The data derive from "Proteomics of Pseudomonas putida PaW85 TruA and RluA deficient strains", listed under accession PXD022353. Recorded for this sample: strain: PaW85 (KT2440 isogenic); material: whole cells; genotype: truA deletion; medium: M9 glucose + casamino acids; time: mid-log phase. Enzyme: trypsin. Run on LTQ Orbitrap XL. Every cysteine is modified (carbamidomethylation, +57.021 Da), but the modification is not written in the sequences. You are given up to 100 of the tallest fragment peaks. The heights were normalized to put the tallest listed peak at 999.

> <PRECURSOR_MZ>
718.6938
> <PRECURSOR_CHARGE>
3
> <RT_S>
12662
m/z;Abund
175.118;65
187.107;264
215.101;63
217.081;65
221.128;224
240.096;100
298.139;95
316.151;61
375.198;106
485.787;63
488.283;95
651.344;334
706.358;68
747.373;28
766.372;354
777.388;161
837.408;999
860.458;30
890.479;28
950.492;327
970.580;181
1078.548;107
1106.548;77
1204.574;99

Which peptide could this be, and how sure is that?
TFKAPDSLSEQIADYLAER
Estimated probability: 0.99

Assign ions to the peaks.
y1 (175.118), int. SE (217.081), a2 (221.128), int. DSL-H2O (298.139), int. DSL (316.151), y3 (375.198), y4 (488.283), y5 (651.344), b7 (747.373), y6 (766.372), y7 (837.408), b8 (860.458), y8 (950.492), y9 (1078.548), b11 (1204.574)

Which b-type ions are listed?
b7, b8 and b11.

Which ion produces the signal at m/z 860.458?
The ion b8 gives the peak at m/z 860.458; it corresponds to the first 8 residues (TFKAPDSL), charge 1+.

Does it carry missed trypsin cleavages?
1, located after K3.

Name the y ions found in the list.
y1, y3, y4, y5, y6, y7, y8 and y9.